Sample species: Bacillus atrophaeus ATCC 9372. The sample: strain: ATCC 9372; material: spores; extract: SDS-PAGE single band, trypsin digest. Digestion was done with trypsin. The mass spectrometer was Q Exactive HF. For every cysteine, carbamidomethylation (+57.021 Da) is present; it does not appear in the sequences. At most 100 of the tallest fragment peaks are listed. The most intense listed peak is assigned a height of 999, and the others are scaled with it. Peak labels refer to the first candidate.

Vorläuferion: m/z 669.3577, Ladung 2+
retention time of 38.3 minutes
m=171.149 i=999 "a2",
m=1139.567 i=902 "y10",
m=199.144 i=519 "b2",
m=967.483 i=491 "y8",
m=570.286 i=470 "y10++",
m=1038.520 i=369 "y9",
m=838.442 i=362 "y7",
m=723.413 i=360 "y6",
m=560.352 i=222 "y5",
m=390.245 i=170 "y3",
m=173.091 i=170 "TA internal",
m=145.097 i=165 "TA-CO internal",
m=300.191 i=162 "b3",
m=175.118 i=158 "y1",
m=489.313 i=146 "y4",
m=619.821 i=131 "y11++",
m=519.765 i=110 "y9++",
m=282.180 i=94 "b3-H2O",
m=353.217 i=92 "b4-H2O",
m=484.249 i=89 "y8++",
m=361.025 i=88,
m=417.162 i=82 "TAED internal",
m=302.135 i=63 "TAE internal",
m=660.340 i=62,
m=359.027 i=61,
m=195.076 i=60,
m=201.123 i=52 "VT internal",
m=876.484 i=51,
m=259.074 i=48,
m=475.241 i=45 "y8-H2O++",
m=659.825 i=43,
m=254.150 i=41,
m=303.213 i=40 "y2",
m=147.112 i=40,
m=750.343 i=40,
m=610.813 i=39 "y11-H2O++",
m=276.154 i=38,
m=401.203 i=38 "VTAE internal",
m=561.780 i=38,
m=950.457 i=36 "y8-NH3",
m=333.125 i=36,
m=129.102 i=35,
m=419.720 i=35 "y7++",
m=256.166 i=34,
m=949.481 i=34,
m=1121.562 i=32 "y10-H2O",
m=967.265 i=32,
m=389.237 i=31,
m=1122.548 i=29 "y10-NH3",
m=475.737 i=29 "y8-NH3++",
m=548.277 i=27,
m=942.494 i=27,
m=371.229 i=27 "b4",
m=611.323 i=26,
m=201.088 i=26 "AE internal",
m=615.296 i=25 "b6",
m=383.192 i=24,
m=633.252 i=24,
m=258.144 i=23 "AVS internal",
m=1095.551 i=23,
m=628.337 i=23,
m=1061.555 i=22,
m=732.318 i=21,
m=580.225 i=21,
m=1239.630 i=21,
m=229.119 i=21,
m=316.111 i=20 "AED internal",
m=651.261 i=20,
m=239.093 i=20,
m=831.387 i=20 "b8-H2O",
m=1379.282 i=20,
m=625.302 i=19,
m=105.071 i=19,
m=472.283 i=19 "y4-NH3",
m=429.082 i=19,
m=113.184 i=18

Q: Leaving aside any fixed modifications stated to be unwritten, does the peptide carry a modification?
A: Modifications to report: none.

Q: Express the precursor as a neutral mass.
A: The calculation (m/z − 1.00728) × 2 returns 1336.701 Da.

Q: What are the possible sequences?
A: VVTAEDYAVSKR
Reliability: almost certain
Not ruled out: none